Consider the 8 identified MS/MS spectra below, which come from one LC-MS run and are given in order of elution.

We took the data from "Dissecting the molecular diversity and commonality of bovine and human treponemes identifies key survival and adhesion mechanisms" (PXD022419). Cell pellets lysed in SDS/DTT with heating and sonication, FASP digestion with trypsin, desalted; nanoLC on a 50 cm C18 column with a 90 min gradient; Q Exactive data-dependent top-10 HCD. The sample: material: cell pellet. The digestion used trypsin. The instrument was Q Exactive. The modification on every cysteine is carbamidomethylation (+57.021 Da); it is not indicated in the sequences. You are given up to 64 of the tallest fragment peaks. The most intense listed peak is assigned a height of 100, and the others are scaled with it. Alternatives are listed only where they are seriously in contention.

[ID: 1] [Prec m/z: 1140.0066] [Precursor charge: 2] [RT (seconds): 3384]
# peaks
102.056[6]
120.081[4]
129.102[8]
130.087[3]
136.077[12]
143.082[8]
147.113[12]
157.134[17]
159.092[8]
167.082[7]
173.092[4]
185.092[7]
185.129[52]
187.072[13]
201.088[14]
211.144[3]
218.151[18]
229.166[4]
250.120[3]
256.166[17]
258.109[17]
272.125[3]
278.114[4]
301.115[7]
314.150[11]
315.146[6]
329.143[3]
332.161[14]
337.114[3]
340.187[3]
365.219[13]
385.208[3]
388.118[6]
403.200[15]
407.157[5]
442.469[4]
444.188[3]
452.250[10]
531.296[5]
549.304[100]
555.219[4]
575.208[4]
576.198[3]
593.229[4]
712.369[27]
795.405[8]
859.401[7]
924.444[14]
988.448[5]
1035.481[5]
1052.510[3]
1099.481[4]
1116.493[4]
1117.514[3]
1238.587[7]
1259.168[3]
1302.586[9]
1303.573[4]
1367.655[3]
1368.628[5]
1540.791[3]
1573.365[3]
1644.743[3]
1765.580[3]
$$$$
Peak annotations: [(102.06, "E immonium"), (120.08, "F immonium"), (129.10, "y(1)-H2O"), (130.09, "y(1)-NH3"), (136.08, "Y immonium"), (143.08, "int AA"), (147.11, "y(1)"), (157.13, "a(2)"), (159.09, "W immonium"), (167.08, "int PS-H2O"), (173.09, "int AE-CO"), (185.09, "int PS"), (185.13, "b(2)"), (187.07, "int EG"), (201.09, "int AE"), (218.15, "y(2)"), (250.12, "int NY-CO"), (256.17, "b(3)"), (258.11, "int QE"), (272.13, "int AAE"), (278.11, "int NY"), (301.12, "int GEN"), (314.15, "int PSF-H2O"), (315.15, "int WQ"), (332.16, "int PSF"), (365.22, "y(3)"), (385.21, "b(4)"), (403.20, "int PSFA"), (407.16, "int ENY"), (444.19, "int EWQ"), (452.25, "y(4)"), (531.30, "y(5)-H2O"), (549.30, "y(5)"), (712.37, "y(6)"), (795.41, "y(7)-CH4SO"), (859.40, "y(7)"), (924.44, "y(8)-CH4SO"), (988.45, "y(8)"), (1052.51, "y(9)-CH4SO"), (1099.48, "y(9)-NH3"), (1238.59, "y(10)-CH4SO"), (1302.59, "y(10)"), (1644.74, "y(13)-CH4SO")]
Possible peptides: {"LAAEGENYEWQEM(ox)YPSFAK": 0.99}

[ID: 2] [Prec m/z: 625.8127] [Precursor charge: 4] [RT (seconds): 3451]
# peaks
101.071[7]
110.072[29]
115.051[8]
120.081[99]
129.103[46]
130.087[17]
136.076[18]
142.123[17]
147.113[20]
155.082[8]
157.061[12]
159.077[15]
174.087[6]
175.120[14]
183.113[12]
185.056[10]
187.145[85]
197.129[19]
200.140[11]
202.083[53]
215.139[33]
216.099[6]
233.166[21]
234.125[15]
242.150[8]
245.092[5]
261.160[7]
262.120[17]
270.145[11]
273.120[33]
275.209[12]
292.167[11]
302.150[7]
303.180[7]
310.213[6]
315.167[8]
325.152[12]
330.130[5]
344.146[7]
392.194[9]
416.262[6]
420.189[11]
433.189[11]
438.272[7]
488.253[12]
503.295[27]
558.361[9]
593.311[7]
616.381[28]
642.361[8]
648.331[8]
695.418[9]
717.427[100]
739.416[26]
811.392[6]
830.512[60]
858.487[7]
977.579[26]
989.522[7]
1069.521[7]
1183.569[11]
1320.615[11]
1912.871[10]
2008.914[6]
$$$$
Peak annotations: [(110.07, "H immonium"), (120.08, "F immonium"), (129.10, "y(1)-H2O"), (130.09, "y(1)-NH3"), (136.08, "Y immonium"), (147.11, "y(1)"), (187.15, "a(2)"), (197.13, "b(2)-H2O"), (215.14, "b(2)"), (275.21, "y(2)"), (302.15, "int PGF"), (310.21, "b(3)-H2O"), (344.15, "int LDD"), (438.27, "y(3)"), (593.31, "int PGFYK"), (642.36, "y(5)"), (739.42, "y(6)"), (1069.52, "y(9)"), (1183.57, "y(10)"), (2008.91, "y(17)-NH3")]
Possible peptides: {"ITIFNTLDDFHNSENPGFYKK": 0.90}
Likely interfering peptide: TGNFLTISIGAR, charge 2, m/z 625.35; its peaks: b(2) 159.08, y(1) 175.12, b(3) 273.12, y(3) 303.18, y(4) 416.26, b(4) 420.19, y(5) 503.30, y(6) 616.38, y(7) 717.43, y(8) 830.51, y(9) 977.58

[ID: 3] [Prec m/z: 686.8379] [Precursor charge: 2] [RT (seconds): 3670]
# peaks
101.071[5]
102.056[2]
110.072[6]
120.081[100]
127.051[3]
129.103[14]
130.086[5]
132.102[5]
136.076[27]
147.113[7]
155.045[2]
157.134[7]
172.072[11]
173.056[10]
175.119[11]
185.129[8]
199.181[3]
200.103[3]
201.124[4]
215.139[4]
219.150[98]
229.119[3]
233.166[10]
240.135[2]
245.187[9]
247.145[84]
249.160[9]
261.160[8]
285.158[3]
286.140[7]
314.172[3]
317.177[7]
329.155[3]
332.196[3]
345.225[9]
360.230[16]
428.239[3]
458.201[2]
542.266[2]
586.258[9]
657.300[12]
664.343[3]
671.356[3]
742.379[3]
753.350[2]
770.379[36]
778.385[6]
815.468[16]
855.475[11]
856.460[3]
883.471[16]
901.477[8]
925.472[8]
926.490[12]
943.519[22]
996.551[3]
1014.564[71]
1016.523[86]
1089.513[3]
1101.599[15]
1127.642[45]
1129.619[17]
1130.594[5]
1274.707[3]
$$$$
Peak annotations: [(120.08, "F immonium"), (136.08, "Y immonium"), (155.05, "b(2)-NH3"), (172.07, "b(2)"), (175.12, "y(1)"), (285.16, "b(3)"), (345.23, "y(3)"), (664.34, "y(6)"), (778.39, "y(7)")]
Possible peptides: {"GNIYFNGFDIGR": 0.98}
Likely interfering peptide: VFLAQEGRDIIL, charge 2, m/z 687.40; its peaks: y(1) 132.10, y(2) 245.19, b(2) 247.15, b(3) 360.23, y(7) 815.47, y(8) 943.52, y(9) 1014.56, b(9) 1016.52, y(10) 1127.64, y(11) 1274.71

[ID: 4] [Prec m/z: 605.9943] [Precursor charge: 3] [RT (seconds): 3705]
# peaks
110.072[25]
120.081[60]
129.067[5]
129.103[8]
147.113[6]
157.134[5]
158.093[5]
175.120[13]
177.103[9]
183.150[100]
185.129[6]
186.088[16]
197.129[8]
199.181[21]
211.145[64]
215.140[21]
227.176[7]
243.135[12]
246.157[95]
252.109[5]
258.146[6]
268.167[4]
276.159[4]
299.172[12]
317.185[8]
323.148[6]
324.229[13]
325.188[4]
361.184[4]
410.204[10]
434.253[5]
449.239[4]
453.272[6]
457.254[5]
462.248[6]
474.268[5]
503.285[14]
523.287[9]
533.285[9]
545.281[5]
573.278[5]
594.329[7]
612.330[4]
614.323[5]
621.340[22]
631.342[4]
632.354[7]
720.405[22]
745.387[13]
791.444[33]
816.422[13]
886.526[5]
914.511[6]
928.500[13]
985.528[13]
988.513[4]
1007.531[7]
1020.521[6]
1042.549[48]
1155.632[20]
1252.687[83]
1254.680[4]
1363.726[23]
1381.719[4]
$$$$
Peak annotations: [(120.08, "F immonium"), (129.10, "y(1)-H2O"), (147.11, "y(1)"), (215.14, "a(2)"), (243.14, "b(2)"), (258.15, "y(2)-H2O"), (276.16, "y(2)"), (410.20, "b(4)-H2O"), (503.29, "y(5)"), (523.29, "b(5)-H2O"), (594.33, "b(6)-H2O"), (612.33, "b(6)"), (614.32, "y(6)-NH3"), (631.34, "y(6)"), (745.39, "y(7)"), (816.42, "y(8)"), (1020.52, "y(10)")]
Possible peptides: {"EIGQLALAGFANQGGLEK": 0.99}
Likely interfering peptide: IPIIEPIGGHAVFLDAR, charge 3, m/z 606.68; its peaks: y(1) 175.12, b(2) 211.15, y(2) 246.16, b(3) 324.23, y(3) 361.18, y(4) 474.27, y(5) 621.34, y(6) 720.41, y(7) 791.44, y(8) 928.50, y(9) 985.53, y(10) 1042.55, y(11) 1155.63, y(12) 1252.69, y(13) 1381.72

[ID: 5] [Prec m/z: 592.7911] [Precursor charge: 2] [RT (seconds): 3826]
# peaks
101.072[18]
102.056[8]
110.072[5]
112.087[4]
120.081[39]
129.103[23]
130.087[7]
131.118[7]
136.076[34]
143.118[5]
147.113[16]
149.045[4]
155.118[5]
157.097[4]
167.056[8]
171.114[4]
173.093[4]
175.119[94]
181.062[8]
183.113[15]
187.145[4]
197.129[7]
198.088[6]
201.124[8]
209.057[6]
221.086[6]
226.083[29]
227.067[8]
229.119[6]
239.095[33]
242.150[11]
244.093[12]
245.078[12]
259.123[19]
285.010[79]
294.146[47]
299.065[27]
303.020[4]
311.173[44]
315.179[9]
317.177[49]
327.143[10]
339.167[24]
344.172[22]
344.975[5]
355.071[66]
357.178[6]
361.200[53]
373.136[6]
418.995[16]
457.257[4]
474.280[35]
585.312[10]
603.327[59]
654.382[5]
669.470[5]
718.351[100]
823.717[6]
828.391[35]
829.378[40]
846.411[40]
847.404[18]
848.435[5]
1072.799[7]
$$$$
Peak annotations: [(101.07, "Q immonium"), (102.06, "E immonium"), (112.09, "R-NH3 immonium"), (175.12, "y(1)"), (198.09, "a(2)"), (209.06, "b(2)-NH3"), (226.08, "b(2)"), (227.07, "int DE-H2O"), (242.15, "int IQ"), (244.09, "int QD"), (245.08, "int DE"), (311.17, "a(3)"), (339.17, "b(3)"), (344.17, "y(2)-NH3"), (357.18, "int IQD"), (361.20, "y(2)"), (373.14, "int QDE"), (457.26, "y(3)-NH3"), (474.28, "y(3)"), (585.31, "y(4)-H2O"), (603.33, "y(4)"), (718.35, "y(5)"), (846.41, "y(6)")]
Possible peptides: {"(pyro)-QNIQDELWR": 0.99}

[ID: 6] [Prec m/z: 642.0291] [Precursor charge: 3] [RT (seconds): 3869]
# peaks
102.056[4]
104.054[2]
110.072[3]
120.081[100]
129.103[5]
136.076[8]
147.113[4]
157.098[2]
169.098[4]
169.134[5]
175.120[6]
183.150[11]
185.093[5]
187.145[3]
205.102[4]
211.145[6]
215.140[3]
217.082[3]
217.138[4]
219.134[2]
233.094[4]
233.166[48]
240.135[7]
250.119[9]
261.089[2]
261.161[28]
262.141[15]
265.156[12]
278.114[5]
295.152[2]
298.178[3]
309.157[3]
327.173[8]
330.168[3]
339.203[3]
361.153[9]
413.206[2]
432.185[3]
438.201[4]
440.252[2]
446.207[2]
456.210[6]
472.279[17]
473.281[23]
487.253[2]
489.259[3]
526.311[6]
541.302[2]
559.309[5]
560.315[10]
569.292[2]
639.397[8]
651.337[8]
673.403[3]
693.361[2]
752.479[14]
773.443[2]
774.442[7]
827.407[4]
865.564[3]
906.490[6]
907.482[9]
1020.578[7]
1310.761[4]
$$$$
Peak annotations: [(110.07, "H immonium"), (120.08, "F immonium"), (175.12, "y(1)"), (295.15, "y(2)-NH3"), (298.18, "int SPL"), (339.20, "int PLQ"), (440.25, "int PLQT"), (446.21, "int PSNF"), (526.31, "y(4)"), (639.40, "y(5)"), (693.36, "b(7)-H2O"), (752.48, "y(6)"), (865.56, "y(7)"), (1310.76, "y(11)")]
Possible peptides: {"SSPLQTPSNFILLTIHR": 0.90}

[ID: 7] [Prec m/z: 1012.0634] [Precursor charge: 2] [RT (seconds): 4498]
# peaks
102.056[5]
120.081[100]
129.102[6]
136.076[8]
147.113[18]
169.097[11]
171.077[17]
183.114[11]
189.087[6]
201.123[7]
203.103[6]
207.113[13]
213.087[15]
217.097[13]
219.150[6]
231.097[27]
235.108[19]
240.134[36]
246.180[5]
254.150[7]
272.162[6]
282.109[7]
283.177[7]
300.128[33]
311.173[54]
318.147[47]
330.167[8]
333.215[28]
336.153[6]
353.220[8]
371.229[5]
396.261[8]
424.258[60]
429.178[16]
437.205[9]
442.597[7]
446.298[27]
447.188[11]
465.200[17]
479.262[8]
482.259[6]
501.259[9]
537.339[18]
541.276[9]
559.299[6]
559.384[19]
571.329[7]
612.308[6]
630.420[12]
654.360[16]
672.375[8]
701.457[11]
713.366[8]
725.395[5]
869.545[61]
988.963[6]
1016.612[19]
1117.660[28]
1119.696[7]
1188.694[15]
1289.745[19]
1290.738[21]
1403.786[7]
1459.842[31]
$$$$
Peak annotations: [(102.06, "E immonium"), (120.08, "F immonium"), (129.10, "y(1)-H2O"), (147.11, "y(1)"), (169.10, "int PA"), (171.08, "int ST-H2O"), (183.11, "int IS-H2O"), (189.09, "int ST"), (201.12, "int IS"), (203.10, "int TE-CO"), (207.11, "a(2)"), (213.09, "int TE-H2O"), (217.10, "b(2)-H2O"), (231.10, "int TE"), (235.11, "b(2)"), (240.13, "int PAA"), (246.18, "y(2)"), (254.15, "int GLT-H2O"), (272.16, "int GLT"), (311.17, "int PAAA"), (318.15, "b(3)-H2O"), (330.17, "int TEV"), (333.22, "y(3)"), (336.15, "b(3)"), (371.23, "int VGLT"), (424.26, "int PAAAL"), (437.21, "a(4)"), (446.30, "y(4)"), (447.19, "b(4)-H2O"), (465.20, "b(4)"), (537.34, "int PAAALI"), (559.38, "y(5)"), (630.42, "y(6)"), (701.46, "y(7)"), (869.55, "y(9)"), (1016.61, "y(10)"), (1117.66, "y(11)"), (1188.69, "y(12)"), (1289.75, "y(13)"), (1290.74, "y(13) iso1"), (1459.84, "y(15)")]
Possible peptides: {"FSTEVGLTATFPAAALISVK": 0.99}

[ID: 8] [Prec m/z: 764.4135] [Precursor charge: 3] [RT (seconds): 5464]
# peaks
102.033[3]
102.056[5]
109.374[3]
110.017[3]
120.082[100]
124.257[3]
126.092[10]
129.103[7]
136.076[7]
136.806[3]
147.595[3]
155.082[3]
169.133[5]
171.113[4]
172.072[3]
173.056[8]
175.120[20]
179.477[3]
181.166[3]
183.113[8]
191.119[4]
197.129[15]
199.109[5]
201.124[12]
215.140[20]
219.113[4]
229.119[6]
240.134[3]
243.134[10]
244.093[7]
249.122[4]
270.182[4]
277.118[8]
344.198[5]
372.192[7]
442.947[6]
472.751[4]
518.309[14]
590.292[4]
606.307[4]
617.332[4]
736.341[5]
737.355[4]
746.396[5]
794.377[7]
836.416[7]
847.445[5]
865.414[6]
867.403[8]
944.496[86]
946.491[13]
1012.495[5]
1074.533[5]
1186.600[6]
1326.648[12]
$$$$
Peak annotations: [(102.06, "a(1)"), (120.08, "F immonium"), (171.11, "int IG"), (175.12, "y(1)"), (191.12, "int FA-CO"), (199.11, "int PT"), (201.12, "int EV-CO"), (215.14, "a(2)"), (219.11, "int FA"), (229.12, "int EV"), (243.13, "b(2)"), (249.12, "int FE-CO"), (270.18, "int VIG"), (277.12, "int FE"), (344.20, "int PFV"), (372.19, "b(3)-H2O"), (472.75, "y(8)^2"), (518.31, "y(4)"), (737.36, "b(6)"), (746.40, "y(6)"), (836.42, "b(7)"), (847.45, "y(7)"), (944.50, "y(8)")]
Possible peptides: {"ELFAFEVIGVLEPTNNPFVR": 0.90}